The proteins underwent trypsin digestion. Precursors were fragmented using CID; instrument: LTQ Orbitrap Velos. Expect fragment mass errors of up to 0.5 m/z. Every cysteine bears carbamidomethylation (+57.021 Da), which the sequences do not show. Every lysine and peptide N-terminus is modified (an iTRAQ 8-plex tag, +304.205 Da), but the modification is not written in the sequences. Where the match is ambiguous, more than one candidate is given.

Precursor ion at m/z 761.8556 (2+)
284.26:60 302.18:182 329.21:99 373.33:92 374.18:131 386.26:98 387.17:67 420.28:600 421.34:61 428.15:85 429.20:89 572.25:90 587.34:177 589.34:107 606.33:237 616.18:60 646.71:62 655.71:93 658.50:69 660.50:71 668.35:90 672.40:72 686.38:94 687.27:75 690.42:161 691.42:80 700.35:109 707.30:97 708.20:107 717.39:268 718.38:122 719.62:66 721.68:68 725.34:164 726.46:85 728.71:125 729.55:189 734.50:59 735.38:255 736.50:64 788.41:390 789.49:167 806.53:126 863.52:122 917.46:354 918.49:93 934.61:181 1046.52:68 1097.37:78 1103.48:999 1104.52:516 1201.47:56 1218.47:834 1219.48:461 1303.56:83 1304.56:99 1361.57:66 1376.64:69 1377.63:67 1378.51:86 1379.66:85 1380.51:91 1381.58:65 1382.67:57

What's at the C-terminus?
Arginine, i.e. R.

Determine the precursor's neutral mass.
It comes to 1521.697 Da, via (m/z − 1.00728) × 2.

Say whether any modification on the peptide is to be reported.
Yes, the peptide has dehydration on D9.

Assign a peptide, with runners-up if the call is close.
DGEEAGAYD(-h2o)GPR
Probability: 90%
Other candidates: n/a

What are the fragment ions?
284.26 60 unassigned
302.18 182 unassigned
329.21 99 y3
373.33 92 unassigned
374.18 131 unassigned
386.26 98 unassigned
387.17 67 unassigned
420.28 600 b1
421.34 61 b1 isotope
428.15 85 unassigned
429.20 89 unassigned
572.25 90 y5-NH3
587.34 177 unassigned
589.34 107 y5
606.33 237 b3
616.18 60 unassigned
646.71 62 unassigned
655.71 93 unassigned
658.50 69 unassigned
660.50 71 unassigned
668.35 90 unassigned
672.40 72 unassigned
686.38 94 unassigned
687.27 75 unassigned
690.42 161 unassigned
691.42 80 unassigned
700.35 109 y7-NH3
707.30 97 a4
708.20 107 unassigned
717.39 268 y7 or b4-H2O
718.38 122 unassigned
719.62 66 unassigned
721.68 68 unassigned
725.34 164 unassigned
726.46 85 unassigned
728.71 125 unassigned
729.55 189 unassigned
734.50 59 unassigned
735.38 255 b4
736.50 64 b4 isotope
788.41 390 y8
789.49 167 y8 isotope
806.53 126 b5
863.52 122 b6
917.46 354 y9
918.49 93 y9 isotope
934.61 181 b7
1046.52 68 y10
1097.37 78 unassigned
1103.48 999 y11
1104.52 516 y11 isotope
1201.47 56 unassigned
1218.47 834 unassigned
1219.48 461 unassigned
1303.56 83 unassigned
1304.56 99 unassigned
1361.57 66 unassigned
1376.64 69 unassigned
1377.63 67 unassigned
1378.51 86 unassigned
1379.66 85 unassigned
1380.51 91 unassigned
1381.58 65 unassigned
1382.67 57 unassigned

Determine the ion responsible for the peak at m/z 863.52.
That's b6 at m/z 863.52, in other words the first 6 residues (DGEEAG), charge 1+.

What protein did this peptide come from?
Protein disulfide-isomerase A3 (Pdia3, P11598, Rattus norvegicus), residues 108 to 119.

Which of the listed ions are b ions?
b1, b3, b4, b5, b6 and b7.